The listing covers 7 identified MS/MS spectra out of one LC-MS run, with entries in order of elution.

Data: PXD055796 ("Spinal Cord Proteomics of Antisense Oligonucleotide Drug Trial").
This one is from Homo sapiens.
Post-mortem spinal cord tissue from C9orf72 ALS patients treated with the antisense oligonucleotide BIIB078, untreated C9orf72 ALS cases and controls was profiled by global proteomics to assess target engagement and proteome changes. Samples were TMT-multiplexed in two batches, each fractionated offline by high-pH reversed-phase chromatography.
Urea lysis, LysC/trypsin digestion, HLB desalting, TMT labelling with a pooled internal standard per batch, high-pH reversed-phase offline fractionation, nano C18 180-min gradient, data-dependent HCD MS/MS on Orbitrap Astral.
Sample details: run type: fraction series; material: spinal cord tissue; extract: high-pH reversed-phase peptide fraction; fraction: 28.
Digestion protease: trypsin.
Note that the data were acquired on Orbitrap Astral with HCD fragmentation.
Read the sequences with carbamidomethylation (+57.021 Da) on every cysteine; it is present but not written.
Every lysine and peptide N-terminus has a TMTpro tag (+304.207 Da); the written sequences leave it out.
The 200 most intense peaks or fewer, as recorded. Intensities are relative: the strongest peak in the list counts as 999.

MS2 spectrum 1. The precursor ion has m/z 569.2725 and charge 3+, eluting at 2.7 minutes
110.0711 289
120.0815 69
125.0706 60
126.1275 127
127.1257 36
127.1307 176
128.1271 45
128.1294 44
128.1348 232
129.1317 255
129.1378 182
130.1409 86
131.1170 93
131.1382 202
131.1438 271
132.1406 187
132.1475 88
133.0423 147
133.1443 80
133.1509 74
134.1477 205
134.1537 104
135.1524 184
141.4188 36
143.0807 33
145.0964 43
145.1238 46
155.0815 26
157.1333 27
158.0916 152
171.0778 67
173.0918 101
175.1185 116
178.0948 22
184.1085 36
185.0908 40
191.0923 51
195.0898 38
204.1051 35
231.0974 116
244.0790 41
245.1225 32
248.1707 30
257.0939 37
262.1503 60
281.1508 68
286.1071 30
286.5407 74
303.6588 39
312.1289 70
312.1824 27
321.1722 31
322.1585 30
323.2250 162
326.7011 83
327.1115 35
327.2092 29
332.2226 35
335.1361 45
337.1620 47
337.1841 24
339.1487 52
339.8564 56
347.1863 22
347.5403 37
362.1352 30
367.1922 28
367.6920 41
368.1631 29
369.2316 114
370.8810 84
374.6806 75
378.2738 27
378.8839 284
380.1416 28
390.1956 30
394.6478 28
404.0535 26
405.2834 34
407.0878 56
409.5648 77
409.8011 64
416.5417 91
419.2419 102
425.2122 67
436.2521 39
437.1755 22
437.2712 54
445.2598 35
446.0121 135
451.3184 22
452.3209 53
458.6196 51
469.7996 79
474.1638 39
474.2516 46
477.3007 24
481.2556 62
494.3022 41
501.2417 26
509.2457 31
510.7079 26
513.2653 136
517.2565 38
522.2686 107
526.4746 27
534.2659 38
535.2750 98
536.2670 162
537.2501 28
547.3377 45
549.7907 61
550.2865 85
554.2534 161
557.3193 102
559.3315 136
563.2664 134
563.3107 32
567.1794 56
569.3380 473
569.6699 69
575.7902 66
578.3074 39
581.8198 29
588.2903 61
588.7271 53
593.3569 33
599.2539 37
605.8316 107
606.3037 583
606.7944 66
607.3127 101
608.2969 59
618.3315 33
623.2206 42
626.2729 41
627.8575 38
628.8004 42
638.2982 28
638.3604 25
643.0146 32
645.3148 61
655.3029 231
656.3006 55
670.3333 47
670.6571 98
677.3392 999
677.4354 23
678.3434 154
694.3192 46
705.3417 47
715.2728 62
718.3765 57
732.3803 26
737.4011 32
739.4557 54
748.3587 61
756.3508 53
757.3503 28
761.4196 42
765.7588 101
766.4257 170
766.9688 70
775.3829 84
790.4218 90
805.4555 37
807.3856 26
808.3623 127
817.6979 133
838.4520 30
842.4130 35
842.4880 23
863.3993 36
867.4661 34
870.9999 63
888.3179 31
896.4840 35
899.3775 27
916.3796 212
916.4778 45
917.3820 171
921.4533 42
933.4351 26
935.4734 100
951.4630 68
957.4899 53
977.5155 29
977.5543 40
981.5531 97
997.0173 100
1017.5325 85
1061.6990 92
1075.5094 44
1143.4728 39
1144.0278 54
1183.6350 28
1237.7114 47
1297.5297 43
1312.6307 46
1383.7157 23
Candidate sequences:
- DDAAICTTEYSR (prob. 99%)
Monoisotopic mass: 1704.7950 Da
Mass error: +0.4 ppm
Organism: Homo sapiens
Order not shown by the fragments: D1-A3
Fragment annotation: 175.1185 = y1, 262.1503 = y2, 425.2122 = y3, 554.2534 = y4, 655.3029 = y5, 756.3508 = y6, 916.3796 = y7, 606.3037 = b3, 677.3392 = b4, 790.4218 = b5, 158.0916 = y1-NH3, 245.1225 = y2-NH3, 204.1051 = y3-H2O++, 517.2565 = b2-H2O, 588.2903 = b3-H2O, 578.3074 = a3, 563.2664 = prec-H2O+++, 362.1352 = EYS-H2O internal, 380.1416 = EYS internal, 133.0423 = C(cam) immonium, 126.1275 = reporter ion, 127.1257 = reporter ion, 127.1307 = reporter ion, 128.1271 = reporter ion, 128.1294 = reporter ion, 128.1348 = reporter ion, 129.1317 = reporter ion, 129.1378 = reporter ion, 130.1409 = reporter ion, 131.1382 = reporter ion, 131.1438 = reporter ion, 132.1406 = reporter ion, 132.1475 = reporter ion, 133.1443 = reporter ion, 133.1509 = reporter ion, 134.1477 = reporter ion, 134.1537 = reporter ion, 135.1524 = reporter ion, 607.3127 = b3 iso1, 656.3006 = y5 iso1, 678.3434 = b4 iso1, 757.3503 = y6 iso1, 917.3820 = y7 iso1

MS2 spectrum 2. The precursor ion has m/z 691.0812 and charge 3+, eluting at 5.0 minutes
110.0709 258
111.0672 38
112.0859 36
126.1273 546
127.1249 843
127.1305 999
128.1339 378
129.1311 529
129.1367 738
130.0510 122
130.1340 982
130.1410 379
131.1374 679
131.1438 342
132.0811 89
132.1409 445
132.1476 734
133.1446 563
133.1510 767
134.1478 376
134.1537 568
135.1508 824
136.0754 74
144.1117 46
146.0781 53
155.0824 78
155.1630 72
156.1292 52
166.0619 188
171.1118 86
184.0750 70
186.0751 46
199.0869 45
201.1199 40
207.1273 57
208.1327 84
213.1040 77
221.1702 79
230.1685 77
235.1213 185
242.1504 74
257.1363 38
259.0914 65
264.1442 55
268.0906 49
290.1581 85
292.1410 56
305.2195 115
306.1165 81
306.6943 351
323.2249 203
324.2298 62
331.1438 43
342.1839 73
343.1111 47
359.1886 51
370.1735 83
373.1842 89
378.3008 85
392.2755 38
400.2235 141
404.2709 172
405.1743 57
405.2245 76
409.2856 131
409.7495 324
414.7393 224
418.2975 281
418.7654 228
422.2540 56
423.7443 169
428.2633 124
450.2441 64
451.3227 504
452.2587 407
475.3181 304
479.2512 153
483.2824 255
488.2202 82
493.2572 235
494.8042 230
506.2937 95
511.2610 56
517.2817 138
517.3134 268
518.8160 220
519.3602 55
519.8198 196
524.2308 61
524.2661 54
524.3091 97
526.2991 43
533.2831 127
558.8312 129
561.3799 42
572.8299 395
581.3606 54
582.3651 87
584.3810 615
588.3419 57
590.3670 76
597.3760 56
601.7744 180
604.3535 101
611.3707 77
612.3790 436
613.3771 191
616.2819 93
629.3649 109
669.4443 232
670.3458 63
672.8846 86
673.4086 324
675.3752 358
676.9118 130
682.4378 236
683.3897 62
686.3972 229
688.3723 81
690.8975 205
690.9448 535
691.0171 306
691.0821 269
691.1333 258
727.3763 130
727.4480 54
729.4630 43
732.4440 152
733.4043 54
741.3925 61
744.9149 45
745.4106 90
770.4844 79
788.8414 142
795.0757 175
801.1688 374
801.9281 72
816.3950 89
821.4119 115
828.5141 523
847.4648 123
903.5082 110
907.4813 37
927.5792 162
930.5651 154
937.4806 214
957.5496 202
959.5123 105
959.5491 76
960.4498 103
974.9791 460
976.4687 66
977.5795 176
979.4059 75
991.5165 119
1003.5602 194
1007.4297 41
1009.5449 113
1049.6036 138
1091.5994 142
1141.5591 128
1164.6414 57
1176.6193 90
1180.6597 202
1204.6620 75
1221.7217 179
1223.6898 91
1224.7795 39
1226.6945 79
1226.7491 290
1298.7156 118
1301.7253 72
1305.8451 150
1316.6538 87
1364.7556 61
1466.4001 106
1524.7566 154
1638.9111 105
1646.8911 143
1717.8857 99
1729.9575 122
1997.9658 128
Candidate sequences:
- IGHPHGLQVTYLK (prob. 99%)
Monoisotopic mass: 2070.2235 Da
Mass error: -0.8 ppm
Organism: Homo sapiens
Order not shown by the fragments: P4-H5, L7-Q8, Y11-L12
Fragment annotation: 451.3227 = y1, 828.5141 = y4, 927.5792 = y5, 418.2975 = b1, 475.3181 = b2, 612.3790 = b3, 306.6943 = b3++, 423.7443 = b5++, 903.5082 = b6, 452.2587 = b6++, 572.8299 = b8++, 672.8846 = b10++, 414.7393 = b5-H2O++, 1226.6945 = b9-NH3, 745.4106 = b11-H2O++, 584.3810 = a3, 691.0821 = prec+++, 292.1410 = GHP internal, 405.2245 = PHGL internal, 533.2831 = PHGLQ internal, 110.0709 = H immonium, 136.0754 = Y immonium, 126.1273 = reporter ion, 127.1249 = reporter ion, 127.1305 = reporter ion, 128.1339 = reporter ion, 129.1311 = reporter ion, 129.1367 = reporter ion, 130.1340 = reporter ion, 130.1410 = reporter ion, 131.1374 = reporter ion, 131.1438 = reporter ion, 132.1409 = reporter ion, 132.1476 = reporter ion, 133.1446 = reporter ion, 133.1510 = reporter ion, 134.1478 = reporter ion, 134.1537 = reporter ion, 135.1508 = reporter ion, 613.3771 = b3 iso1

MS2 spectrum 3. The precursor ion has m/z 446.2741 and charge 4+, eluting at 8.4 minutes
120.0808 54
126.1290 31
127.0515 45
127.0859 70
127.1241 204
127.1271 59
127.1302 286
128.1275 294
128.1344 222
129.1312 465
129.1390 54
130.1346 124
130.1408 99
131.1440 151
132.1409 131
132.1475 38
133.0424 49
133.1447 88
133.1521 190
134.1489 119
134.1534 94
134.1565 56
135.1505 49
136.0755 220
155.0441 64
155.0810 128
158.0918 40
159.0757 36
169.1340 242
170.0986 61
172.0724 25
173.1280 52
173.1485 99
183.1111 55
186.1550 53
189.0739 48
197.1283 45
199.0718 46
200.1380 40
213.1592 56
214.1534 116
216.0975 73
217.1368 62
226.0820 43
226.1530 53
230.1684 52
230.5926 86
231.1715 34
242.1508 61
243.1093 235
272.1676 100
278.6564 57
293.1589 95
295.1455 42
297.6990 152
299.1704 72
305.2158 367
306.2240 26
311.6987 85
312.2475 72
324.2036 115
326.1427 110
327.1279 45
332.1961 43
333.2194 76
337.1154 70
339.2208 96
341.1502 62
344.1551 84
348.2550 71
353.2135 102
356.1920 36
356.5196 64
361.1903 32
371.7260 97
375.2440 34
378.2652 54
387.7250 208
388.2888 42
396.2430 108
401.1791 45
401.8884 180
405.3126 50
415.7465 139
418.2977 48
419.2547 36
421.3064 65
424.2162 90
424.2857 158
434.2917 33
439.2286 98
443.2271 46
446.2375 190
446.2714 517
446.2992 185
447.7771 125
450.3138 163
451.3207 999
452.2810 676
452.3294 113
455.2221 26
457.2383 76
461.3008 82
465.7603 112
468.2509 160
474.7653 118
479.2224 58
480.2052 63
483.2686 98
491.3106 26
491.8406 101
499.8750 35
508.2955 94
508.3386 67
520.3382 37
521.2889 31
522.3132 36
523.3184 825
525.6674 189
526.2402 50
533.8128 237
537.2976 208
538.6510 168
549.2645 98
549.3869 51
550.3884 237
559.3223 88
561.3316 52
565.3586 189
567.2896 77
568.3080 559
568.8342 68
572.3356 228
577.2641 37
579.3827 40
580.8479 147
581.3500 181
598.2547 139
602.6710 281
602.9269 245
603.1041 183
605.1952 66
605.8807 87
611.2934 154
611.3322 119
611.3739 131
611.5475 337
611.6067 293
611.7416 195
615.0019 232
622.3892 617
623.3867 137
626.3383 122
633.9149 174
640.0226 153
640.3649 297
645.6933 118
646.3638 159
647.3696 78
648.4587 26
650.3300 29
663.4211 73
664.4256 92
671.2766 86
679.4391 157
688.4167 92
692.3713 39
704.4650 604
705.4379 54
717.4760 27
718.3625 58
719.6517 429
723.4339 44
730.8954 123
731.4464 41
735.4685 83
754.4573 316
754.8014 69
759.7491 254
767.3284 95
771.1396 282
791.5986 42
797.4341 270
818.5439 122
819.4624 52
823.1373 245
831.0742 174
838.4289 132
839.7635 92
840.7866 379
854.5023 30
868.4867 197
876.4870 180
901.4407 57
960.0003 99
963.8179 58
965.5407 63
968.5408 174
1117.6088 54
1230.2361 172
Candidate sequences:
- FAVTNQIGPVK (prob. 99%)
Monoisotopic mass: 1781.0697 Da
Mass error: -1.3 ppm
Organism: Homo sapiens
Order not shown by the fragments: N5-Q6, G8-P9
Fragment annotation: 451.3207 = y1, 550.3884 = y2, 704.4650 = y4, 580.8479 = y8++, 452.2810 = b1, 523.3184 = b2, 622.3892 = b3, 723.4339 = b4, 965.5407 = b6, 434.2917 = y1-NH3, 572.3356 = y8-NH3++, 705.4379 = b4-H2O, 819.4624 = b5-H2O, 424.2857 = a1, 446.2714 = prec++++, 299.1704 = QIG internal, 344.1551 = TNQ internal, 356.1920 = NQI internal, 443.2271 = VTNQ internal, 457.2383 = TNQI internal, 120.0808 = F immonium, 305.2158 = cleaved tag, 126.1290 = reporter ion, 127.1241 = reporter ion, 127.1271 = reporter ion, 127.1302 = reporter ion, 128.1275 = reporter ion, 128.1344 = reporter ion, 129.1312 = reporter ion, 129.1390 = reporter ion, 130.1346 = reporter ion, 130.1408 = reporter ion, 131.1440 = reporter ion, 132.1409 = reporter ion, 132.1475 = reporter ion, 133.1447 = reporter ion, 133.1521 = reporter ion, 134.1489 = reporter ion, 134.1534 = reporter ion, 134.1565 = reporter ion, 135.1505 = reporter ion, 581.3500 = y8++ iso1, 623.3867 = b3 iso1

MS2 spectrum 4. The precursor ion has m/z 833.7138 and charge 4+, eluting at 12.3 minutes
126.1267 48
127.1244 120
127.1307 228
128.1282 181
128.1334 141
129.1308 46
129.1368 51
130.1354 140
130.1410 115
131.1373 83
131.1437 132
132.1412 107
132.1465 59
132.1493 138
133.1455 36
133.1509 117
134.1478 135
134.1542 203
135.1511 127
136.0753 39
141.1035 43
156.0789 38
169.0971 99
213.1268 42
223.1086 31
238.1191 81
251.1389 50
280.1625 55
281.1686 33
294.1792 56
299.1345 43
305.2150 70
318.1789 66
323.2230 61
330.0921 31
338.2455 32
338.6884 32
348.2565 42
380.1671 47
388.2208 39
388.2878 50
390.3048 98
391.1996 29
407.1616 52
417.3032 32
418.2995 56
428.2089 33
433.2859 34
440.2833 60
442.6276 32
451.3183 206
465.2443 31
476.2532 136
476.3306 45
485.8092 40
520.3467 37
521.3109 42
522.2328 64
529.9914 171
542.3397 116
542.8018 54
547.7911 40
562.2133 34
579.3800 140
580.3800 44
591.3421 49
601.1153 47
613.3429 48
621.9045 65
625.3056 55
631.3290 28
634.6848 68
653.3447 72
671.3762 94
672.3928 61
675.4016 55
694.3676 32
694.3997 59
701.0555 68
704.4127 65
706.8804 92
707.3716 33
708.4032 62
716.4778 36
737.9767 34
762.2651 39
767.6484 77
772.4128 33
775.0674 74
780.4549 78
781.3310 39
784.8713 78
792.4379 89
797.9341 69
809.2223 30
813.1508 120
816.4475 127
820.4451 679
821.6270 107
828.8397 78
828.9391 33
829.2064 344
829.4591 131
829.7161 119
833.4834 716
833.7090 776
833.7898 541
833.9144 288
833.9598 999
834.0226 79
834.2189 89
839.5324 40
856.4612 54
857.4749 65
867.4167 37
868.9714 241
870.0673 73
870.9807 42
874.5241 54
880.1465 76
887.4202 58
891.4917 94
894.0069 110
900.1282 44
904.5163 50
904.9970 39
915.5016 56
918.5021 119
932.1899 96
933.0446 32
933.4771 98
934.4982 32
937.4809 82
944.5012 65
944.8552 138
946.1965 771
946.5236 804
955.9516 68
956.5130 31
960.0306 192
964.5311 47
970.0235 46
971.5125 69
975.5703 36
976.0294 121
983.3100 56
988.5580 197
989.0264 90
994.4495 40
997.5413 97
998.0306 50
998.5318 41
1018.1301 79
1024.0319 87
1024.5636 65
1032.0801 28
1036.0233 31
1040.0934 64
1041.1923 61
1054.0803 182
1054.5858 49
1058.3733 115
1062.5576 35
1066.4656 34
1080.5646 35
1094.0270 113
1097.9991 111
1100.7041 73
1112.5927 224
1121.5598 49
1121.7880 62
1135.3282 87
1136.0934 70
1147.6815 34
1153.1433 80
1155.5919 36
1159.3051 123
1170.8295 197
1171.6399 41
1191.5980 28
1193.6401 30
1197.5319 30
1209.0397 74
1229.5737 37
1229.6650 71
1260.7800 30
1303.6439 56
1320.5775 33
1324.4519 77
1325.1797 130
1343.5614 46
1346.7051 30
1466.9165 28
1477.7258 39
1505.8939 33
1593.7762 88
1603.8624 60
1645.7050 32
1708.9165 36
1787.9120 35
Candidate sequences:
- LVQQTILCHQNPVTGLLPASYDQK (prob. 99%)
Monoisotopic mass: 3330.8255 Da
Mass error: +0.2 ppm
Organism: Homo sapiens
Order not shown by the fragments: V2-T5, C8-N11, T14-G15, P18-A19
Fragment annotation: 451.3183 = y1, 579.3800 = y2, 694.3997 = y3, 857.4749 = y4, 944.5012 = y5, 1112.5927 = y7, 613.3429 = y8++, 1229.6650 = y19++, 418.2995 = b1, 874.5241 = b5, 1100.7041 = b7, 820.4451 = b11++, 868.9714 = b12++, 918.5021 = b13++, 997.5413 = b15++, 1054.0803 = b16++, 547.7911 = y7-H2O++, 960.0306 = b14-H2O++, 988.5580 = b15-H2O++, 989.0264 = b15-NH3++, 390.3048 = a1, 829.2064 = prec-H2O++++, 829.4591 = prec-NH3++++, 833.7090 = prec++++, 380.1671 = HQN internal, 136.0753 = Y immonium, 305.2150 = cleaved tag, 126.1267 = reporter ion, 127.1244 = reporter ion, 127.1307 = reporter ion, 128.1282 = reporter ion, 128.1334 = reporter ion, 129.1308 = reporter ion, 129.1368 = reporter ion, 130.1354 = reporter ion, 130.1410 = reporter ion, 131.1373 = reporter ion, 131.1437 = reporter ion, 132.1412 = reporter ion, 132.1465 = reporter ion, 132.1493 = reporter ion, 133.1455 = reporter ion, 133.1509 = reporter ion, 134.1478 = reporter ion, 134.1542 = reporter ion, 135.1511 = reporter ion, 580.3800 = y2 iso1, 829.7161 = prec-NH3++++ iso1, 833.9598 = prec++++ iso1, 1054.5858 = b16++ iso1

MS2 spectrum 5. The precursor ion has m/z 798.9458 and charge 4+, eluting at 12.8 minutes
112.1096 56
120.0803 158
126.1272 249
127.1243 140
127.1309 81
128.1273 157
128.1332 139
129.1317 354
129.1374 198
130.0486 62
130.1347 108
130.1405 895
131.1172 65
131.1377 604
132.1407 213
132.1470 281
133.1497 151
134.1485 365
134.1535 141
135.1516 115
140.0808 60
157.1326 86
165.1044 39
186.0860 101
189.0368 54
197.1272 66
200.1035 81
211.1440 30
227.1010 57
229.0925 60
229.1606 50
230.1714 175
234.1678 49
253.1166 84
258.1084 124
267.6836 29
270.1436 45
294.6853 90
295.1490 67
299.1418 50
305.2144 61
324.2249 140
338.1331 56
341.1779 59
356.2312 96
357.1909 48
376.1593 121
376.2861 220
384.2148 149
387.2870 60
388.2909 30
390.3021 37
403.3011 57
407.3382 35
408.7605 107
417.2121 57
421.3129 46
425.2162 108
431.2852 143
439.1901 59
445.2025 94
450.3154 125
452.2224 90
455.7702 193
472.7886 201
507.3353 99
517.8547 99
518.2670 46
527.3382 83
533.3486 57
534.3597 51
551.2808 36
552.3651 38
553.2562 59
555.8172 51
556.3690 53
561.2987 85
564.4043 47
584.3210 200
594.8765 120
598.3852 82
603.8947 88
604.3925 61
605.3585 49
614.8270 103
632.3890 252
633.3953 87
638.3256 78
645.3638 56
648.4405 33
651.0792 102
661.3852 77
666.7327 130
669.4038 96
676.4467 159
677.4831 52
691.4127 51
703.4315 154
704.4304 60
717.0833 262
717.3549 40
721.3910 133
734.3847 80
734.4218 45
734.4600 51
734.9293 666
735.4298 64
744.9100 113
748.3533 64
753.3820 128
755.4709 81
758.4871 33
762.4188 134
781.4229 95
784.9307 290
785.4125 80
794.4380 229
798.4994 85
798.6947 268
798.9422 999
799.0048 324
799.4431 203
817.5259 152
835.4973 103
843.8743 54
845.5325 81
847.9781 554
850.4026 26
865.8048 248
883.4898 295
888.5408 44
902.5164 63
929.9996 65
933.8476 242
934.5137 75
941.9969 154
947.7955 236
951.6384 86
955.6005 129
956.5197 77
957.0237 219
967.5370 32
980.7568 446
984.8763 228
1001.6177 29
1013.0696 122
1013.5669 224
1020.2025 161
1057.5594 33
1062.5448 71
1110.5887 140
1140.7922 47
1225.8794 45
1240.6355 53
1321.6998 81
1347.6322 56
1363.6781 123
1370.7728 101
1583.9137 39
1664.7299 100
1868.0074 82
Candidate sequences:
- TLKPGTMMPEAFLQEAQIM[Oxidation]K (prob. 90%)
Monoisotopic mass: 3191.7578 Da
Mass error: -1.2 ppm
Organism: Homo sapiens
Order not shown by the fragments: T1-K3, P4-T6, P9-E10, Q14-E15, A16-K20
Fragment annotation: 455.7702 = y5++, 584.3210 = y7++, 951.6384 = b3, 603.8947 = b6++, 669.4038 = b7++, 734.9293 = b8++, 847.9781 = b10++, 883.4898 = b11++, 957.0237 = b12++, 1013.5669 = b13++, 594.8765 = b6-H2O++, 794.4380 = prec-H2O++++, 798.9422 = prec++++, 120.0803 = F immonium, 305.2144 = cleaved tag, 126.1272 = reporter ion, 127.1243 = reporter ion, 127.1309 = reporter ion, 128.1273 = reporter ion, 128.1332 = reporter ion, 129.1317 = reporter ion, 129.1374 = reporter ion, 130.1347 = reporter ion, 130.1405 = reporter ion, 131.1377 = reporter ion, 132.1407 = reporter ion, 132.1470 = reporter ion, 133.1497 = reporter ion, 134.1485 = reporter ion, 134.1535 = reporter ion, 135.1516 = reporter ion, 604.3925 = b6++ iso1, 735.4298 = b8++ iso1

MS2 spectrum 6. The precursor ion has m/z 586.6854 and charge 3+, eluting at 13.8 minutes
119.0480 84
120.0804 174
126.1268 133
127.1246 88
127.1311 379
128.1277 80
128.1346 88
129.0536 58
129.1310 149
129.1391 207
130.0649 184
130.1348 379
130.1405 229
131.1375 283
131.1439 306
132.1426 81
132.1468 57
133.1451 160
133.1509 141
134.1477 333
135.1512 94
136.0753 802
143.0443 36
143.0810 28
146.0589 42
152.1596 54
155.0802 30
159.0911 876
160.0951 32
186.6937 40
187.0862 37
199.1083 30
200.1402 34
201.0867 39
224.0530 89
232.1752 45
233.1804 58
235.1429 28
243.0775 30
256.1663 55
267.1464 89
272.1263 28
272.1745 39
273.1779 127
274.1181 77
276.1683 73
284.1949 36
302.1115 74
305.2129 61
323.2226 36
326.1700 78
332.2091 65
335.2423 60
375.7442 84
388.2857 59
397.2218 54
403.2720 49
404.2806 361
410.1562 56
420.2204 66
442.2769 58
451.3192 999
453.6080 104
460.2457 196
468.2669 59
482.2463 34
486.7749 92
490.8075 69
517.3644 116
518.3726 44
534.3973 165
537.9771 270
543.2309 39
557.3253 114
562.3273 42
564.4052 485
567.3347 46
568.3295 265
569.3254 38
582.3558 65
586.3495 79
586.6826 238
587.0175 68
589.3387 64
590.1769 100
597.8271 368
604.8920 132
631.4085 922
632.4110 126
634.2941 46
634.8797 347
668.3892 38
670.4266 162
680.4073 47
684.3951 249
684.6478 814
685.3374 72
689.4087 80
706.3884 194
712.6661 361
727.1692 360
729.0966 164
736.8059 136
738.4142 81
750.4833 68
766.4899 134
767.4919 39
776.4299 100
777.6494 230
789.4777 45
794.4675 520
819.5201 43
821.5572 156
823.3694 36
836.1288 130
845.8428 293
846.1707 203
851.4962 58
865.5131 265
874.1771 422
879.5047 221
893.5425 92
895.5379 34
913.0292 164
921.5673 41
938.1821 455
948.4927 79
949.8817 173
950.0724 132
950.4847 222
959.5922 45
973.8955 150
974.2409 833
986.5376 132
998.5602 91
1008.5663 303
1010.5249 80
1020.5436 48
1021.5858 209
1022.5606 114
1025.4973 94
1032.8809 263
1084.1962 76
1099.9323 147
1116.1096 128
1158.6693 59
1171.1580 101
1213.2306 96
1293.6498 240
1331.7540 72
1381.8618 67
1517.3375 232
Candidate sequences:
- VLNYVDWIK (prob. 99%)
Monoisotopic mass: 1757.0373 Da
Mass error: -1.7 ppm
Organism: Homo sapiens
Order not shown by the fragments: none
Fragment annotation: 451.3192 = y1, 564.4052 = y2, 750.4833 = y3, 375.7442 = y3++, 865.5131 = y4, 404.2806 = b1, 517.3644 = b2, 631.4085 = b3, 794.4675 = b4, 893.5425 = b5, 1008.5663 = b6, 586.6826 = prec+++, 136.0753 = Y immonium, 159.0911 = W immonium, 305.2129 = cleaved tag, 126.1268 = reporter ion, 127.1246 = reporter ion, 127.1311 = reporter ion, 128.1277 = reporter ion, 128.1346 = reporter ion, 129.1310 = reporter ion, 129.1391 = reporter ion, 130.1348 = reporter ion, 130.1405 = reporter ion, 131.1375 = reporter ion, 131.1439 = reporter ion, 132.1426 = reporter ion, 132.1468 = reporter ion, 133.1451 = reporter ion, 133.1509 = reporter ion, 134.1477 = reporter ion, 135.1512 = reporter ion, 160.0951 = W immonium iso1, 518.3726 = b2 iso1, 587.0175 = prec+++ iso1, 632.4110 = b3 iso1

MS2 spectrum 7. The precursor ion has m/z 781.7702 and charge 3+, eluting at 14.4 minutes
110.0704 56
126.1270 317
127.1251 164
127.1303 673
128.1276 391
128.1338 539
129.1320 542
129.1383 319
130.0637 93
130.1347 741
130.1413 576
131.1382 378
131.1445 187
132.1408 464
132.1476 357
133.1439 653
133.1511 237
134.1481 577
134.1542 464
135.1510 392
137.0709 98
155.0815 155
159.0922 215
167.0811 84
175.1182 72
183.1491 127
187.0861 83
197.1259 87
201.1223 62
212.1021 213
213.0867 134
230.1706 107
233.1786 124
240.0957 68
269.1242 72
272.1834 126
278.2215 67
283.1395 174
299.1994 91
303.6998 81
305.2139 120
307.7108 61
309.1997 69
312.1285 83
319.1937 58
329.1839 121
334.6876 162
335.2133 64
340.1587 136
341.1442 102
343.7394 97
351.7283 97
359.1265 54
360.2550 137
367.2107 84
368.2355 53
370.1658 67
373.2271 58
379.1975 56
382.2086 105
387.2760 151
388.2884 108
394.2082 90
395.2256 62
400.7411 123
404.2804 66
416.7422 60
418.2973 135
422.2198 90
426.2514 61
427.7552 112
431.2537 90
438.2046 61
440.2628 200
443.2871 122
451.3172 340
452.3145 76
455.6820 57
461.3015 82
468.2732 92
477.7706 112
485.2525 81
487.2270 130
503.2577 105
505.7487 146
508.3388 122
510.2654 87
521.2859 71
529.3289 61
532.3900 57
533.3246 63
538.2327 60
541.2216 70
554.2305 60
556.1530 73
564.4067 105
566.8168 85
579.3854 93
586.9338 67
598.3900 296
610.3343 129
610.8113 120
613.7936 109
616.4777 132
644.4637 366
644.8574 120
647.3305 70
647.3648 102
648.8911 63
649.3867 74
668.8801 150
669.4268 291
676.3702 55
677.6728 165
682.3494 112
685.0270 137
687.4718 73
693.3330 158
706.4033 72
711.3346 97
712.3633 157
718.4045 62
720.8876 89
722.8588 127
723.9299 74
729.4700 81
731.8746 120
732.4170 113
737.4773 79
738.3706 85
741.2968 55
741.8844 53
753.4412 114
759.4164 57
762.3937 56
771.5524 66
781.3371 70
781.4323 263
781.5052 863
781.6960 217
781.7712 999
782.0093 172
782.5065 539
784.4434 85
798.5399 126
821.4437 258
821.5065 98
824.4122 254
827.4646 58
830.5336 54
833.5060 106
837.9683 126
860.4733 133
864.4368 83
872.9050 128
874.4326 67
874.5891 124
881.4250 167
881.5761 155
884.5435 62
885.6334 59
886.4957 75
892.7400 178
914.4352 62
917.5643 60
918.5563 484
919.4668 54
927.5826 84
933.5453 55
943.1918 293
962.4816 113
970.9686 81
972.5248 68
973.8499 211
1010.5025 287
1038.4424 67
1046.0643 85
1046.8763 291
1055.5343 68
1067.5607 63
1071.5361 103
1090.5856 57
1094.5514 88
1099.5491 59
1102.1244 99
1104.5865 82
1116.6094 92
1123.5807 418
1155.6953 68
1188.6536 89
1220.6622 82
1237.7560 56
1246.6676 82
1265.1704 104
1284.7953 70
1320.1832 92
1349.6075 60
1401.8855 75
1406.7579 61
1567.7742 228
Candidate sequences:
- M[Oxidation]DGSIWLGPNAVLAFK (prob. 99%)
Monoisotopic mass: 2342.2954 Da
Mass error: -2.8 ppm
Organism: Homo sapiens
Order not shown by the fragments: M1-S4, G8-A11, V12-L13
Fragment annotation: 451.3172 = y1, 598.3900 = y2, 669.4268 = y3, 335.2133 = y3++, 881.5761 = y5, 711.3346 = b4, 824.4122 = b5, 1010.5025 = b6, 1123.5807 = b7, 647.3305 = b4-CH4SO, 693.3330 = b4-H2O, 1116.6094 = b8-CH4SO, 781.7712 = prec+++, 159.0922 = W immonium, 305.2139 = cleaved tag, 126.1270 = reporter ion, 127.1251 = reporter ion, 127.1303 = reporter ion, 128.1276 = reporter ion, 128.1338 = reporter ion, 129.1320 = reporter ion, 129.1383 = reporter ion, 130.1347 = reporter ion, 130.1413 = reporter ion, 131.1382 = reporter ion, 131.1445 = reporter ion, 132.1408 = reporter ion, 132.1476 = reporter ion, 133.1439 = reporter ion, 133.1511 = reporter ion, 134.1481 = reporter ion, 134.1542 = reporter ion, 135.1510 = reporter ion